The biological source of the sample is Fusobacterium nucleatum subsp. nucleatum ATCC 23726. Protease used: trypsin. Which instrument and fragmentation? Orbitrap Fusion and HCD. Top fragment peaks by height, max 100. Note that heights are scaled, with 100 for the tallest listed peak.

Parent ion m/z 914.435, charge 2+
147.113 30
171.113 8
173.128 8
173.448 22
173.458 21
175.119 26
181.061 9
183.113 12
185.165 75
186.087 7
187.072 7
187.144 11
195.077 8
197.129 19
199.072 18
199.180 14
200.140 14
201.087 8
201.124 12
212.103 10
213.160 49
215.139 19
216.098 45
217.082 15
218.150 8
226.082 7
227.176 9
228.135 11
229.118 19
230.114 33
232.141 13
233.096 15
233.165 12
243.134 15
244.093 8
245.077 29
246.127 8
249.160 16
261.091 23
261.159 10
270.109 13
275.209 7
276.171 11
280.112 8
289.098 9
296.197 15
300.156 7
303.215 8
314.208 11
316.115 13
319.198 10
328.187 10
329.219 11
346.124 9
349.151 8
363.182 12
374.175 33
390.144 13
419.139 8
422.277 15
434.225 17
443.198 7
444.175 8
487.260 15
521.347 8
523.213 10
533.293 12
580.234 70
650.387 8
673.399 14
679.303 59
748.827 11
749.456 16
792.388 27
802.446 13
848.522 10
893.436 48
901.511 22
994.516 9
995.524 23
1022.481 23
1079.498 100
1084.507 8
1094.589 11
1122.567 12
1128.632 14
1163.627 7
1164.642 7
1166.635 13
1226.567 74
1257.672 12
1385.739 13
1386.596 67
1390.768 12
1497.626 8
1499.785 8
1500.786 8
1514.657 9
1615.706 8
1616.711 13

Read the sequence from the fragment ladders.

Neutral precursor mass: 1826.855 Da, from m/z 914.435 at charge 2+.

y-ion ladder, read starting at the C-terminus, from H2O plus a proton (19.018):
y1 175.119: +156.101 = R
y2 232.141: +57.022 = G
y3 363.182: +131.041 = M
y4 523.213: +160.031 = C(+57.02)
y5 580.234: +57.021 = G
y6 679.303: +99.069 = V
y7 792.388: +113.085 = L/I
y8 893.436: +101.048 = T
y9 1022.481: +129.045 = E
y10 1079.498: +57.017 = G
y11 1226.567: +147.069 = F
y12 1386.596: +160.029 = C(+57.02)
y13 1514.657: +128.061 = Q
y14 1615.706: +101.049 = T
Going from the last y ion to the whole peptide (MH+): 212.16 = a gap consistent with L/I + V

The b-ion series, read from the N-terminus, with a start of 1.007 (one proton):
b2 213.160: +212.153 = a gap consistent with L/I + V
b3 314.208: +101.048 = T

Result: [212.153 Da]TQC[Carbamidomethyl]FGETLVGC[Carbamidomethyl]MGR, incomplete where a mass is shown. L = Leu or Ile.

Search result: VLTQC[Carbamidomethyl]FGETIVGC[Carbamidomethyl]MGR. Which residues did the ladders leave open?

212.153 = VL (calculated 212.152)
The peptide's calculated mass is 1826.848 Da.

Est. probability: 99%
Fragment ions:
175.119 y1
185.165 a2
187.072 int(GE)
187.144 int(LT-28)
197.129 int(LT-18)
212.103 int(TQ-18)
213.160 b2
215.139 int(LT)
230.114 int(TQ)
232.141 y2
289.098 int(QC[Carbamidomethyl])
296.197 b3-18
314.208 b3
363.182 y3
390.144 int(TQC[Carbamidomethyl])
523.213 y4
580.234 y5
679.303 y6
748.827 y13-18^2
792.388 y7
893.436 y8
1022.481 y9
1079.498 y10
1226.567 y11
1386.596 y12
1497.626 y13-17
1514.657 y13
1615.706 y14
1616.711 y14 iso1
Probable co-eluting peptide: TNINGAENIVEAAIDRK/2 at m/z 914.48, with y1 147.113, b2 216.098, y2 303.215, y6 673.399, y7 802.446, y8 901.511, y10 1128.632, y13 1385.739, y14 1499.785